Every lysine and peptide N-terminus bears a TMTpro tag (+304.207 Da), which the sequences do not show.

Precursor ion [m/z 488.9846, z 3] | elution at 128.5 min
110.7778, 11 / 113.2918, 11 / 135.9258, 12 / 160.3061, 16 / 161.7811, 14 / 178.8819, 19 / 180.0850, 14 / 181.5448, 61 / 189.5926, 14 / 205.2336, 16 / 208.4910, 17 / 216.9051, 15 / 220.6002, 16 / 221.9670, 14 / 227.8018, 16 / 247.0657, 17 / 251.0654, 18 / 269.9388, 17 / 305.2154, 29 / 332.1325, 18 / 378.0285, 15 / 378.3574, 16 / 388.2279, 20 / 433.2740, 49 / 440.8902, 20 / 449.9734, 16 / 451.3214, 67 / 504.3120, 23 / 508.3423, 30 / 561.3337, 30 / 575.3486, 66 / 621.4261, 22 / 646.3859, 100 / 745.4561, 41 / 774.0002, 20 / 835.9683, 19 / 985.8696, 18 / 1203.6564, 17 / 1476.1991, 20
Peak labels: y1 +K at 451.3214; y2 +G at 508.3423; y3 +L at 621.4261; b2 +AG at 433.2740; b3 +A at 504.3120; b4 +A at 575.3486; b5 +A at 646.3859; b6 +V at 745.4561; intact tag at 305.2154
Matches:
1. AGAAAVVLGK (0.99)
PTMs: only the fixed ones | Elemental formula: C54[13C]14H119N13[15N]4O17 | Calculated monoisotopic mass: 1463.9321 Da | Backbone bonds with an ion: 8 of 9 | Protein: Kelch domain-containing protein 8B (Klhdc8b, Q9D2D9) | Location: 70-79 | Species: Mus musculus | Neutral mass: 1463.932 Da

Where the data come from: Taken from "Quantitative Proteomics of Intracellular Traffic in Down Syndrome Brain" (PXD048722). The sample comes from Mus musculus. The sample: strain: Ts65Dn x B6C3F1 offspring; material: cerebral cortex synaptic fraction; extract: Triton-insoluble synaptic fraction. Proteolytic enzyme: trypsin. Acquisition was done on Orbitrap Fusion.